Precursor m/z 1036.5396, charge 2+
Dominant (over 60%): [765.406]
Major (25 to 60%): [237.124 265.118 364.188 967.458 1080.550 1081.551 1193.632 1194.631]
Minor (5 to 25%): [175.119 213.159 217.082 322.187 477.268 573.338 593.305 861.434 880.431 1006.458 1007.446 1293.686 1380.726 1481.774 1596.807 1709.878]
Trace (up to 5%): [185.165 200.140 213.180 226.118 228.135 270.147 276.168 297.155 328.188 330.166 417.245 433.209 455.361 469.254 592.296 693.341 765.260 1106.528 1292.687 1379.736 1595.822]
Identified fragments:
765.406  y6+
265.118  b2+
1194.631  y10+ isotope
237.124  a2+
1193.632  y10+
364.188  b3+
1081.551  y9+ isotope
1080.550  y9+
967.458  y8+
175.119  y1+
880.431  y7+
217.082  DT internal
322.187  y2+
861.434  b8-H2O+
213.159  VL internal
477.268  b4+
1379.736  y12+
328.188  VLD internal
592.296  b5+
330.166  LDT internal
1292.687  y11+
226.118  PQ internal
185.165  VL-CO internal
1595.822  y14+
297.155  PQA internal
693.341  b6+
469.254  y3+
Top hit: TYVLDTSVLLSDPQAFFR
Confidence: high, 99%
Alternatives: nothing close
Modified residues: none
Calculated monoisotopic mass: 2071.0626 Da
Precursor error: +1.0 ppm
Explained intensity: 78%
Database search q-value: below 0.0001
Precursor neutral mass: 2071.065 Da

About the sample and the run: The sample was sourced from Microbacterium sp. Experimental condition: strain: HG3. Digestion enzyme: trypsin. The experiment used Q Exactive HF as its mass spectrometer.